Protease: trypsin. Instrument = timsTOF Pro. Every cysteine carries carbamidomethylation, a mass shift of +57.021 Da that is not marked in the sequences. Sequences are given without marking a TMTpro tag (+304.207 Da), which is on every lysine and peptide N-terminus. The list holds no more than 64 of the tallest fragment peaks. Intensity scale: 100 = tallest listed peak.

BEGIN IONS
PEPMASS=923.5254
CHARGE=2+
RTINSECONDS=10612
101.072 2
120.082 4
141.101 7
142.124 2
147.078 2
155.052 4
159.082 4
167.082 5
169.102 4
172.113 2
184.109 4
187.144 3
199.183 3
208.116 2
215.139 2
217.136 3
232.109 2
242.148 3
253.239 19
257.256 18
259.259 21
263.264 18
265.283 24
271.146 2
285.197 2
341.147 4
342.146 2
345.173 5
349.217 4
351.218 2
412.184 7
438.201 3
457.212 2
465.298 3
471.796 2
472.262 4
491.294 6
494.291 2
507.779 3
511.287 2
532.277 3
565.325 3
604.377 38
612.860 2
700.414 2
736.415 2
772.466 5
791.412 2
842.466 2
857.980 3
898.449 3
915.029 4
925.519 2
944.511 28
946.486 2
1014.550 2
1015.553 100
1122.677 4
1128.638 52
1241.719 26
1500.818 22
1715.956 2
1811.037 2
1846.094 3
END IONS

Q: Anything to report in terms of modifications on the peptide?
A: No reportable modification.

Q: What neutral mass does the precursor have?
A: 1845.036 Da, obtained as 2 × (m/z − 1.00728).

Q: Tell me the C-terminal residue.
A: That is leucine or isoleucine (L/I).

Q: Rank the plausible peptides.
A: WLPAGDALLQMITI (near certain, 99%)

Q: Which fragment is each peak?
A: 101.072 -> immonium Q | 215.139 -> y2-H2O | 242.148 -> int(LQ) | 341.147 -> int(PAGD) | 412.184 -> int(PAGDA) | 491.294 -> b1 | 604.377 -> b2 | 772.466 -> b4 | 944.511 -> b6 | 1015.553 -> b7 | 1128.638 -> b8 | 1241.719 -> b9 | 1500.818 -> b11